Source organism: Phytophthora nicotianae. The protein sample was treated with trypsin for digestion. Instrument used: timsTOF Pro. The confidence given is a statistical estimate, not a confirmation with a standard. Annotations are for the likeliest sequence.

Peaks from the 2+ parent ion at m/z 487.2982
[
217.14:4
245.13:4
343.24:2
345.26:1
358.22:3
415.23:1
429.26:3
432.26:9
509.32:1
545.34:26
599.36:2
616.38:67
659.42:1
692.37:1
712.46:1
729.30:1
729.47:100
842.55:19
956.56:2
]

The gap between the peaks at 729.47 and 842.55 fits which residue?
Gap: 113.08 | Match: leucine or isoleucine (L/I) | Residue mass: 113.08

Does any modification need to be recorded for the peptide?
None to report.

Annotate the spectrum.
m/z 432.26: y4
m/z 545.34: y5
m/z 616.38: y6
m/z 729.47: y7
m/z 842.55: y8
m/z 245.13: b2
m/z 429.26: b4
m/z 415.23: y4-NH3
m/z 599.36: y6-NH3
m/z 217.14: a2

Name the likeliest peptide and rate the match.
- MLIALSGIR - high

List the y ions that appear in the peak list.
y4, y5, y6, y7 and y8.

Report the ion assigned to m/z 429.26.
The peak at m/z 429.26 is the ion b4, which here means the first 4 residues (MLIA), charge 1+.